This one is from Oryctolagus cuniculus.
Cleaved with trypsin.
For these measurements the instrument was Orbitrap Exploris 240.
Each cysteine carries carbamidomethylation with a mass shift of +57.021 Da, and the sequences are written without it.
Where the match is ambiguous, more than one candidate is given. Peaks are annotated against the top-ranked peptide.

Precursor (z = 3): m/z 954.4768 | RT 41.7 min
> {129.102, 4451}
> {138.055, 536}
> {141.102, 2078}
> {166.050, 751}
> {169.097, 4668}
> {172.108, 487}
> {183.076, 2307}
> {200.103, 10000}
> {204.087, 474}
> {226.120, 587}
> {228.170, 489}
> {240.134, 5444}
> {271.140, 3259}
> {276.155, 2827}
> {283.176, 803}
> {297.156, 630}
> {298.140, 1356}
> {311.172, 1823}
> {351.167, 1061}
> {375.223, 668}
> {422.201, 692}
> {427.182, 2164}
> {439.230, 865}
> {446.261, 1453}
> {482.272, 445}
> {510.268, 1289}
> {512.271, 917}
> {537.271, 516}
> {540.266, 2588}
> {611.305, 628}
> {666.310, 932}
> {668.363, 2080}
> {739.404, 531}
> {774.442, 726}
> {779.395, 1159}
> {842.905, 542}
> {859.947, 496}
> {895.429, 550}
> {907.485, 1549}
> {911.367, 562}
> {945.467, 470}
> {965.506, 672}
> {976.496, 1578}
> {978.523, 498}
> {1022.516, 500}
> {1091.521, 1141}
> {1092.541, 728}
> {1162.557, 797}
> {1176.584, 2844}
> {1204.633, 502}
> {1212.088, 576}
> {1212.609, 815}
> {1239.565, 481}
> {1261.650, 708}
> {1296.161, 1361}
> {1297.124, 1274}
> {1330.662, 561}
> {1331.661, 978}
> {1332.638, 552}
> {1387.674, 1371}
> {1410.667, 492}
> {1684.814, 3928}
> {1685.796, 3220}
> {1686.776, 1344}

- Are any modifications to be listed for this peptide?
  Yes, modified as follows: deamidation on N20.

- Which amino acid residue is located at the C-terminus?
  E = glutamate.

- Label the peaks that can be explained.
  141.102 [int(AP-CO)] | 169.097 [int(AP)] | 172.108 [a2] | 183.076 [b2-NH3] | 200.103 [b2] | 226.120 [int(GPA)] | 228.170 [int(VK)] | 240.134 [int(APA)] | 271.140 [b3] | 276.155 [y2] | 297.156 [int(QAP)] | 298.140 [int(PAE)] | 311.172 [int(APAA)] | 351.167 [b4-NH3] | 375.223 [y3] | 422.201 [b5-NH3] | 427.182 [int(PAEE)] | 439.230 [b5] | 446.261 [y4] | 482.272 [a6] | 510.268 [b6] | 537.271 [int(PAAPAE)] | 540.266 [int(PAEEL)] | 668.363 [int(PAEELK)] | 774.442 [y7] | 842.905 [y17(2+)] | 976.496 [y9] | 1091.521 [y10] | 1092.541 [y21(2+)] | 1162.557 [y11] | 1176.584 [y23(2+)] | 1212.088 [y24(2+)] | 1330.662 [y13] | 1331.661 [y27(2+)] | 1387.674 [y14] | 1684.814 [y17]

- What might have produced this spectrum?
  AQAPAAPAEELKPAEGPAAN(+0.98)SDQTVAVKE
Reliability: very strong

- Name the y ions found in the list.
  y2, y3, y4, y7, y9, y10, y11, y13, y14, y17, y21, y23, y24 and y27.